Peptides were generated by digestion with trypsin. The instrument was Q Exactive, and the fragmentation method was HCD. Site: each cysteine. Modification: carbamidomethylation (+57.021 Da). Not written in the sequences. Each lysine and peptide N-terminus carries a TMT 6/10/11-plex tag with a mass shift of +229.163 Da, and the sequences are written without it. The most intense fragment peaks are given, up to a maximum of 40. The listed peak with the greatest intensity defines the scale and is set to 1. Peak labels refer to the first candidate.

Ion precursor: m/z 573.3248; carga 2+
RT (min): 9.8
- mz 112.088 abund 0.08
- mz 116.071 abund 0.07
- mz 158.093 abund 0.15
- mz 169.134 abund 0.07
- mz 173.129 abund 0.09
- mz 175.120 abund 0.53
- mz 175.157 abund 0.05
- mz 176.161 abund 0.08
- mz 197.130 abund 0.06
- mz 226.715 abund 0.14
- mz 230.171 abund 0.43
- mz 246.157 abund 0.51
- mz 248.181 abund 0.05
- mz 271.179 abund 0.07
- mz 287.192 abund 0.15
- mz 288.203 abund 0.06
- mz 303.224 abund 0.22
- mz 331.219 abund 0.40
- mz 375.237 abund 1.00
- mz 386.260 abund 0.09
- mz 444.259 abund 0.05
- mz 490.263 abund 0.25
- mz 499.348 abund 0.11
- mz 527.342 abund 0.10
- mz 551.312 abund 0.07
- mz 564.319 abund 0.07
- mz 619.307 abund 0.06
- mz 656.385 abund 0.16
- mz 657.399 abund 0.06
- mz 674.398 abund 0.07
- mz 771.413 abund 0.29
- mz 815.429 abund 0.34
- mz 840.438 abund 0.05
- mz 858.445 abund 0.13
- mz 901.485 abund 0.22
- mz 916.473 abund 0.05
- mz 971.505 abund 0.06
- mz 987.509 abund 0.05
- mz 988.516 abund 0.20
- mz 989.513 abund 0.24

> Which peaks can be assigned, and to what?
175.12	y1 +R
288.20	y2 +L
375.24	y3 +S
490.26	y4 +N(+0.98)
619.31	y5 +E
815.43	y7 +PV
331.22	b1 +T
527.34	b3 +PV
656.39	b4 +E
771.41	b5 +N(+0.98)
858.45	b6 +S
158.09	y1-NH3
271.18	y2-NH3
840.44	b6-H2O
303.22	a1
499.35	a3
564.32	prec-H2O(2+)
169.13	internal-PV-CO
197.13	internal-PV
112.09	imm. R-NH3
230.17	intact tag
657.40	b4 M+1

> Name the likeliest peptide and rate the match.
TPVEN(+0.98)SLR
ID confidence: 90%

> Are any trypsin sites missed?
No missed cleavages.